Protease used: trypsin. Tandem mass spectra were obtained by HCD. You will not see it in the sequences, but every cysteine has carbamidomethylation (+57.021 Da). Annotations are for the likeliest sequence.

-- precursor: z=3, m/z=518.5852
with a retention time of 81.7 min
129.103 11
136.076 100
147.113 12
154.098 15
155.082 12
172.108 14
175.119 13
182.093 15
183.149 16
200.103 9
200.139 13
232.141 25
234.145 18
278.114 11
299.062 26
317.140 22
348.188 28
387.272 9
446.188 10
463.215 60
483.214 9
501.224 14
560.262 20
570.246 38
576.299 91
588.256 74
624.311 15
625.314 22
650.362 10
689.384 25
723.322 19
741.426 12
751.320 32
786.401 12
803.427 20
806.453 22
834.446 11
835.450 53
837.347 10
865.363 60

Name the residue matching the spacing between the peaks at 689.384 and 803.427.
The spacing of 114.043 matches asparagine (N), whose residue mass is 114.043.

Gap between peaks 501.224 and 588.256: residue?
gap=87.032; residue=serine (S); residue mass=87.032

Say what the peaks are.
y1	147.11
y2	234.15
y3	348.19
y4	463.22
y5	576.30
y6	689.38
y7	803.43
b2	317.14
b4	501.22
b5	588.26
b6	751.32
b7	865.36
y1-H2O	129.10
y4-NH3	446.19
y7-NH3	786.40
b4-H2O	483.21
b5-H2O	570.25
a5	560.26
a6	723.32
internal-YN	278.11
imm Y	136.08

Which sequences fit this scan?
1. RCPSSYNILDNSK | 0.99

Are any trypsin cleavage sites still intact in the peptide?
Missed after R1; count 1.

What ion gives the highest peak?
The peak at m/z 136.076 belongs to imm Y, i.e. the immonium ion of tyrosine.